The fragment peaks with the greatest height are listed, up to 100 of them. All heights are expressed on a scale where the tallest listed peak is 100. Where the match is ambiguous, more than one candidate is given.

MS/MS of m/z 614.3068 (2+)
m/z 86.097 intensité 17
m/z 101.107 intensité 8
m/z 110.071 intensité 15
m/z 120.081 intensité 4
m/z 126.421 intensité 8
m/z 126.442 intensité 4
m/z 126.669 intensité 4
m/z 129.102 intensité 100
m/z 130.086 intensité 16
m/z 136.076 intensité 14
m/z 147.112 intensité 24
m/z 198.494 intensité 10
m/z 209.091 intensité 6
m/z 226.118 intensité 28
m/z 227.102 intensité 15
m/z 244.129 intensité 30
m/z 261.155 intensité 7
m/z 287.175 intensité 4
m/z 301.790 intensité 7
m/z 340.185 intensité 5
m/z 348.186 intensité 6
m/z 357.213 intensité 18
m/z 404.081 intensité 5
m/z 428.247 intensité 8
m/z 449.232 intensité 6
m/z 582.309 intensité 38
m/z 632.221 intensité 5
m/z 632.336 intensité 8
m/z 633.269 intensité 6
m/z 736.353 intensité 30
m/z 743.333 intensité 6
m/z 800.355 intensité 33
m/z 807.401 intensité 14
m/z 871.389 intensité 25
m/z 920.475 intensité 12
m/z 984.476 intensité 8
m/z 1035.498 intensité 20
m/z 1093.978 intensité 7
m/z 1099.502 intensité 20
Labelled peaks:
y1+ +K	147.112
y2+ +N	261.155
y3+ +S	348.186
y4+ +T	449.232
y6+ +FM(+15.99)	743.333
y7+ +G	800.355
y8+ +A	871.389
y9+ +L	984.476
y10+ +D	1099.502
b2+ +KD	244.129
b3+ +L	357.213
b4+ +A	428.247
b6+ +GF	632.336
y1-H2O+	129.102
y1-NH3+	130.086
y7-CH4SO+	736.353
y9-CH4SO+	920.475
y10-CH4SO+	1035.498
b2-H2O+	226.118
b2-NH3+	227.102
b3-NH3+	340.185
a1+	101.107
imm(L/I)	86.097
imm(F)	120.081
Proposed peptide: KDLAGFM(+15.99)TSNK [99%]
PTMs: oxidation on M7
Chemical formula: C52H86N14O18S
Error: +2.1 ppm
Share of listed intensity explained: 76%
Organism: Sordaria macrospora
Observed mass: 1226.599 Da
Specificity: one end was not made by the enzyme
Order not fixed by the main ion series: none

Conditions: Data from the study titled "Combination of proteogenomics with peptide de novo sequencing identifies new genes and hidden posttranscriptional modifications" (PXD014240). The sample was sourced from Sordaria macrospora. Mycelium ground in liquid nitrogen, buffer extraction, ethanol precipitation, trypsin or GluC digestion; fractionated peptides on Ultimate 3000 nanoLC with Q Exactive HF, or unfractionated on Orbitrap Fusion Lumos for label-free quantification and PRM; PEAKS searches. The sample: strain: R19027 (wild type); genotype: wild type; genome: PRJNA391581; material: mycelium; time: 7 days; medium: BMM liquid medium; method: trypsin digestion, pH 8. Protease for the digest: trypsin.